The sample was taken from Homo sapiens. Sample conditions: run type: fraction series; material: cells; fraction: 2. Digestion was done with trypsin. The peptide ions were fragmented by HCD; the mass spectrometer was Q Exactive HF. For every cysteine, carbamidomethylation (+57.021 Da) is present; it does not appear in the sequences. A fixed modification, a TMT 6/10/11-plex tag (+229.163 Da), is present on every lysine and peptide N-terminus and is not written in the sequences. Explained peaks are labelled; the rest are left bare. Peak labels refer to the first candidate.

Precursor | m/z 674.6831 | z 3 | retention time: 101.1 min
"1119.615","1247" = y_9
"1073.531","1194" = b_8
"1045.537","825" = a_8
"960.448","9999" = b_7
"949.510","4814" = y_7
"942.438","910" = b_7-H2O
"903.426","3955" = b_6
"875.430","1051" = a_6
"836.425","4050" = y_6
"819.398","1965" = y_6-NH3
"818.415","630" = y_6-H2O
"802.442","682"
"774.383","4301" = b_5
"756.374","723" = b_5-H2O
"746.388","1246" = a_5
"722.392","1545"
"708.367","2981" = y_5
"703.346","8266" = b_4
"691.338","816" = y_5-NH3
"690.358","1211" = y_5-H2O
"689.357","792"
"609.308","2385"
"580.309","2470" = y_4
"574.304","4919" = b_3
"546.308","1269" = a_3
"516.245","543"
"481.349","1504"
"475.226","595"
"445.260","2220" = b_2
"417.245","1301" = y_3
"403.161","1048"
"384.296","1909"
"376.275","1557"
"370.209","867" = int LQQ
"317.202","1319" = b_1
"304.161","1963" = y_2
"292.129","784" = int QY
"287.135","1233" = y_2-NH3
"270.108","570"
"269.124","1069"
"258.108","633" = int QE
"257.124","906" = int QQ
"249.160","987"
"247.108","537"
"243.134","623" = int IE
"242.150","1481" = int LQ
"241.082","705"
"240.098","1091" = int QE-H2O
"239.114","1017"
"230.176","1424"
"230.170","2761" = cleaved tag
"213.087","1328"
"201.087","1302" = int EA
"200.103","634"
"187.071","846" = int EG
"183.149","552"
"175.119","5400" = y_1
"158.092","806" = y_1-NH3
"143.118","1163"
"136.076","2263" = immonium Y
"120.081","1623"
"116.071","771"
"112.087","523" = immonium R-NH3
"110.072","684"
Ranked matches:
* SQEEAEGILQQYIER (99%)
PTMs: only the fixed ones; Chemical formula: C84[13C]4H141N22[15N]O31; Error: +0.3 ppm; Explained intensity: 77%; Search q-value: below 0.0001; From protein: LIM and calponin homology domains-containing protein 1 (LIMCH1, Q9UPQ0); Location: 435-449